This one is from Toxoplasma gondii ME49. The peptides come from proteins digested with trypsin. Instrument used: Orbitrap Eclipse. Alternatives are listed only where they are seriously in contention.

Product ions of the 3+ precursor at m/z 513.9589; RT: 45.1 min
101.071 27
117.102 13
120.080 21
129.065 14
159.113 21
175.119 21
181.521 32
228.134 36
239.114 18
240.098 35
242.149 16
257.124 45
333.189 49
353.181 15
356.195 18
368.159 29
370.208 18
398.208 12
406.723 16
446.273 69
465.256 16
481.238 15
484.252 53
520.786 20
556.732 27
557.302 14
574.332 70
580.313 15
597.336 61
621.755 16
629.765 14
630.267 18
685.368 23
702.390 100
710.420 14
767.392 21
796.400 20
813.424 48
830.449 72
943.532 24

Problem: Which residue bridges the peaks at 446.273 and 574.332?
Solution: It works out to 128.059, which fits glutamine (Q) (residue mass 128.059).

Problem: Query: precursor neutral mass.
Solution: That works out to 1538.855 Da: (m/z − 1.00728) × 3.

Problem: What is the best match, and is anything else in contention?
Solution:
- VQQQIIQQQLSAR, probability 0.99

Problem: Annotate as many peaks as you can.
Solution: [(101.071, "immonium Q"), (175.119, "y1"), (228.134, "b2"), (242.149, "internal-QI"), (257.124, "internal-QQ"), (333.189, "y3"), (356.195, "b3"), (370.208, "internal-QQI"), (406.723, "y7-H2O++"), (446.273, "y4"), (484.252, "b4"), (557.302, "y5-NH3"), (574.332, "y5"), (580.313, "b5-NH3"), (597.336, "b5"), (685.368, "y6-NH3"), (702.390, "y6"), (710.420, "b6"), (813.424, "y7-NH3"), (830.449, "y7"), (943.532, "y8")]

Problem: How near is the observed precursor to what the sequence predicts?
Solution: Against the calculated m/z of 513.9582, the error is +1.3 ppm.

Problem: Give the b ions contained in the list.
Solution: b2, b3, b4, b5 and b6.

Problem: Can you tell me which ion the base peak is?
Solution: At m/z 702.390 the ion is y6, which denotes the last 6 residues (QQLSAR), charge 1+.

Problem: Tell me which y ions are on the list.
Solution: y1, y3, y4, y5, y6, y7 and y8.